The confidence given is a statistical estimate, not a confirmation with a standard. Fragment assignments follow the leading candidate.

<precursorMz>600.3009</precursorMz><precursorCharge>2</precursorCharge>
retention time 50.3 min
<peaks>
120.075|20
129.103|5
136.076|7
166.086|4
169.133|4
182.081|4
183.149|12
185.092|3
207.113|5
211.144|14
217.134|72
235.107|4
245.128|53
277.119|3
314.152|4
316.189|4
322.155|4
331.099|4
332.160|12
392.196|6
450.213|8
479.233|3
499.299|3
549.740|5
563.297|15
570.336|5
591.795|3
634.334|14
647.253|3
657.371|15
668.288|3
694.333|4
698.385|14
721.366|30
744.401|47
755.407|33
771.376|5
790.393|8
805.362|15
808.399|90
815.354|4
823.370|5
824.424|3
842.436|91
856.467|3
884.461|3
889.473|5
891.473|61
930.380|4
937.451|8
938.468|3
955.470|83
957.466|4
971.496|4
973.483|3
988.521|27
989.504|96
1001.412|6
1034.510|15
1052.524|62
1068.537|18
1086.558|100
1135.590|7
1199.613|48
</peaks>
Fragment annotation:
217.13	a2
245.13	b2
314.15	int(PFS-H2O)
322.16	y2
332.16	int(PFS)
392.20	b3
450.21	y3
479.23	b4
499.30	y4-CH4SO
563.30	y4
570.34	y5-CH4SO
634.33	y5
657.37	y6-CH4SO
721.37	y6
744.40	y7-CH4SO
790.39	y7-H2O
808.40	y7
891.47	y8-CH4SO
937.45	y8-H2O
955.47	y8
988.52	y9-CH4SO
1034.51	y9-H2O
1052.52	y9
Suggested sequence: FPFSSALQRM[+15.9949]
Probability: 0.99
PTMs: oxidation on M10 | Theoretical neutral mass: 1198.5805 Da | Mass error: +5.6 ppm | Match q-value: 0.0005 | Neutral mass: 1198.587 Da | Residues the ladder does not order: R9-M10
Probable second peptide in the scan: LPFSGPREPSL (2+, m/z 600.33): b2 211.14, y3 316.19, y6 698.39, y7 755.41, y8 842.44, b8 884.46, y9 989.50, y10 1086.56

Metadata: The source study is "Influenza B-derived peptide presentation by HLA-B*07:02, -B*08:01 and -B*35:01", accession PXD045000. Sample organism: Homo sapiens. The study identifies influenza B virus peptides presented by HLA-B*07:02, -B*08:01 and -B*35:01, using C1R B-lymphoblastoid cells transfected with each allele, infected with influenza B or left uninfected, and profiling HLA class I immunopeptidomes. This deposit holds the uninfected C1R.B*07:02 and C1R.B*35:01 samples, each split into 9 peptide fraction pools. Sample conditions: strain: C1R.B*35:01; material: B-lymphoblastoid cells; genotype: transfected with HLA-B*35:01; treatment: uninfected; extract: HLA class I peptides immunopurified with W6/32 antibody; fraction: pool 2. Take into account that no protease digestion was applied to these peptides. Recorded on Q Exactive.